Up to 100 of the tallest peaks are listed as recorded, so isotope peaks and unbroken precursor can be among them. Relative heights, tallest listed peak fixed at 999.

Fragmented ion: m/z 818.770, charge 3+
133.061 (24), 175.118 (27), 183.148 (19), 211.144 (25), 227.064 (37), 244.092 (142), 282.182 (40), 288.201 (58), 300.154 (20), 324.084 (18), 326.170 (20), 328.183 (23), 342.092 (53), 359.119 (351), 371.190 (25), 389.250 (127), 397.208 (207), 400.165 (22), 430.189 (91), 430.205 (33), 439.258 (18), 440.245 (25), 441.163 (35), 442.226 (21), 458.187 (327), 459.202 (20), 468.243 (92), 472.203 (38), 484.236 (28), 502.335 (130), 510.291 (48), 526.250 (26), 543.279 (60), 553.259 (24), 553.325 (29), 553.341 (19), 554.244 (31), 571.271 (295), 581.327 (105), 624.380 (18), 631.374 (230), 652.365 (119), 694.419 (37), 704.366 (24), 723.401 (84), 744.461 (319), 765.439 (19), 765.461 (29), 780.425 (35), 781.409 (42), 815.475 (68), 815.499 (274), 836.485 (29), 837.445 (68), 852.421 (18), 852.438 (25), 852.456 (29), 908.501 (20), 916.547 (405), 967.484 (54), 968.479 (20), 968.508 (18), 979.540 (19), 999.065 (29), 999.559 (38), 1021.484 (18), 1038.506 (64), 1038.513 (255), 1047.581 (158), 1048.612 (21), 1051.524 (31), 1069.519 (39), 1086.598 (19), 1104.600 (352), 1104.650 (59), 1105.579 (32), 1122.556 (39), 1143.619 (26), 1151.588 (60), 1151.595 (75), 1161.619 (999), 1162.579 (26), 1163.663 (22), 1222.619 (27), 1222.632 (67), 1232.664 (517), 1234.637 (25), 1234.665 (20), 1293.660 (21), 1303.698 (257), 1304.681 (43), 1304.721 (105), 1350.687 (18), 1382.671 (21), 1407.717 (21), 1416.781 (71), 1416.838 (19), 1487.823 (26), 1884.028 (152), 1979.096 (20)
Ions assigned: 175.118 -> y1 +R, 288.201 -> y2 +L, 389.250 -> y3 +T, 502.335 -> y4 +I, 631.374 -> y5 +E, 744.461 -> y6 +L, 815.499 -> y7 +A, 916.547 -> y8 +T, 1047.581 -> y9 +M, 1104.600 -> y10 +G, 1161.619 -> y11 +G, 581.327 -> y11 2+, 1232.664 -> y12 +A, 1303.698 -> y13 +A, 652.365 -> y13 2+, 1416.781 -> y14 +L, 1487.823 -> y15 +A, 837.445 -> y17 2+ +AD, 1884.028 -> y19 +PL, 999.065 -> y20 2+ +L, 780.425 -> y23 3+ +QDV, 244.092 -> b2 +DQ, 359.119 -> b3 +D, 458.187 -> b4 +V, 571.271 -> b5 +L, 781.409 -> b7 +PL, 852.438 -> b8 +A, 967.484 -> b9 +D, 1038.513 -> b10 +A, 1151.595 -> b11 +L, 1222.632 -> b12 +A, 1293.660 -> b13 +A, 1350.687 -> b14 +G, 1407.717 -> b15 +G, 1086.598 -> y10-H2O, 1143.619 -> y11-H2O, 1979.096 -> y20-H2O, 227.064 -> b2-NH3, 342.092 -> b3-NH3, 441.163 -> b4-NH3, 553.259 -> b5-H2O, 554.244 -> b5-NH3, 1021.484 -> b10-NH3, 430.189 -> a4, 543.279 -> a5, 183.148 -> int(LP-CO), 211.144 -> int(LP), 282.182 -> int(PLA), 300.154 -> int(LAD), 371.190 -> int(LADA), 397.208 -> int(PLAD), 468.243 -> int(PLADA), 968.479 -> b9 iso1, 999.559 -> y20 2+ iso1
Top candidate: DQDVLPLADALAAGGMTALEITLR
Confidence: secure, 99%
Modified residues: none | Formula: C106H180N28O36S | Calculated monoisotopic mass: 2453.2836 Da | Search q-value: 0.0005 | Protein: 2-dehydro-3-deoxy-phosphogluconate aldolase (YA0595_16690, A0AAW4E673) | Location: 38-61

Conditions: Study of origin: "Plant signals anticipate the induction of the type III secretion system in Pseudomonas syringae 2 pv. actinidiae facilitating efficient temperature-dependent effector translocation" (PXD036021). Species sampled: Pseudomonas syringae. Sample details: material: culture supernatant (secretome); medium: hrp-inducing minimal medium (HIM). Cleavage enzyme: trypsin. Note that the instrument was TripleTOF 5600.